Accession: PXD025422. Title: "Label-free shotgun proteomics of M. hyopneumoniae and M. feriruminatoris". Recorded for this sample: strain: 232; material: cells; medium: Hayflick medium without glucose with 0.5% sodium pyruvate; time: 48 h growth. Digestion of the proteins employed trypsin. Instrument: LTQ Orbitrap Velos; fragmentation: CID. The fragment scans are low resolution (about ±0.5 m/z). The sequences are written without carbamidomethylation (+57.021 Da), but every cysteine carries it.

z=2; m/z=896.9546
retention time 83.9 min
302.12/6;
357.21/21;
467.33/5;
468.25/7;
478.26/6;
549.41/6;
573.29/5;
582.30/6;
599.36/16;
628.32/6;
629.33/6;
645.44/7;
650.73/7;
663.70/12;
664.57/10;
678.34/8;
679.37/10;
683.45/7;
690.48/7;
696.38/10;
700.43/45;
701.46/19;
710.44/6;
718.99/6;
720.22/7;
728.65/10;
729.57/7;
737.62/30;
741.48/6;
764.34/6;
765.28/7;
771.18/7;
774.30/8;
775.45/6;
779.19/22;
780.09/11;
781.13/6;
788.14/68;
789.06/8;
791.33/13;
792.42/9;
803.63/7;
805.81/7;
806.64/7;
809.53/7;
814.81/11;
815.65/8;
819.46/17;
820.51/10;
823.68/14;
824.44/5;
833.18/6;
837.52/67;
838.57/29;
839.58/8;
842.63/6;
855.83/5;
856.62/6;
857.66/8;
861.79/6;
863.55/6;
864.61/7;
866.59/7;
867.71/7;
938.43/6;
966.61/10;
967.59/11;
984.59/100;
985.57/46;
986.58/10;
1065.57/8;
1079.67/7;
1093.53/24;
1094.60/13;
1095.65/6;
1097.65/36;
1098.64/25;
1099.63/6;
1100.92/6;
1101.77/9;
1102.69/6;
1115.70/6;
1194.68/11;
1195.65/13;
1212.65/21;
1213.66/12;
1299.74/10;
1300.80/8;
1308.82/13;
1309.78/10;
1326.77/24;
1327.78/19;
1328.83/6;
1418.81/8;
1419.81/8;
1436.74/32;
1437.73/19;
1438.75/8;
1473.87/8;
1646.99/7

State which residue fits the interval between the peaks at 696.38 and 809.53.
Observed difference: 113.15. Matching residue: leucine or isoleucine (L/I). Residue mass: 113.08.

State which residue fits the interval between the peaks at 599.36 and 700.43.
gap=101.07; residue=threonine (T); residue mass=101.05

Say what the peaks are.
357.21 y3+ +PLK | 599.36 y5+ +NQ | 700.43 y6+ +T | 837.52 y7+ +H | 984.59 y8+ +F | 1097.65 y9+ +I | 549.41 y9++ | 1212.65 y10+ +D | 1326.77 y11+ +N | 1473.87 y12+ +F | 737.62 y12++ | 788.14 y13++ +T | 823.68 y14++ +A | 696.38 b6+ | 809.53 b7+ +I | 1093.53 b9+ +FH | 1436.74 b12+ +TNQ | 468.25 y4-NH3+ | 582.30 y5-NH3+ | 683.45 y6-NH3+ | 819.46 y7-H2O+ | 966.61 y8-H2O+ | 967.59 y8-NH3+ | 1079.67 y9-H2O+ | 1195.65 y10-NH3+ | 302.12 b3-H2O+ | 678.34 b6-H2O+ | 679.37 b6-NH3+ | 791.33 b7-H2O+ | 938.43 b8-H2O+ | 1418.81 b12-H2O+ | 1419.81 b12-NH3+ | 1065.57 a9+ | 1194.68 b10+ or y10-H2O+ | 701.46 y6+ iso1 | 838.57 y7+ iso1 | 985.57 y8+ iso1 | 1094.60 b9+ iso1 | 1098.64 y9+ iso1 | 1213.66 y10+ iso1 | 1327.78 y11+ iso1 | 1437.73 b12+ iso1

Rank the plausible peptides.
{"FATFNDIFHTNQPLK": 0.99}